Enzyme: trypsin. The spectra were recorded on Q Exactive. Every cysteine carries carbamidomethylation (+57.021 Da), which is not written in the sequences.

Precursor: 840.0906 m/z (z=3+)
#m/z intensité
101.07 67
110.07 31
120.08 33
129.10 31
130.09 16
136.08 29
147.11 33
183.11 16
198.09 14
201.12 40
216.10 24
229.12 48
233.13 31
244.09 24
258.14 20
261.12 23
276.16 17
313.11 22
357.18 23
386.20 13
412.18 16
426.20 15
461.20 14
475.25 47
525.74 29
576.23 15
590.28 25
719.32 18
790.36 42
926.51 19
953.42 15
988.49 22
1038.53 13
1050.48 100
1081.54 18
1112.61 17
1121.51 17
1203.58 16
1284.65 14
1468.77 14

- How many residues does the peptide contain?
  Length: 22 residues.

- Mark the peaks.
  147.11: y(1)
276.16: y(2)
475.25: y(4)
590.28: y(5)
719.32: y(6)
790.36: y(7)
953.42: y(8)
1050.48: y(9)
525.74: y(9)^2
1121.51: y(10)
988.49: y(17)^2
1081.54: y(19)^2
229.12: b(2)
357.18: b(3)
1284.65: b(11)
1468.77: b(13)
129.10: y(1)-H2O
130.09: y(1)-NH3
258.14: y(2)-H2O
386.20: y(3)-H2O
426.20: b(4)-H2O
201.12: a(2)
198.09: int QS-H2O
216.10: int QS
233.13: int PY-CO
244.09: int DQ
261.12: int PY
461.20: int PYAE
576.23: int PYAED
101.07: Q immonium
136.08: Y immonium

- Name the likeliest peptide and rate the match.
  IDQSVEQLRSQLAPYAEDAQEK
Match probability: 0.99

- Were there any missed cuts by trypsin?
  Total missed: 1 (after R9).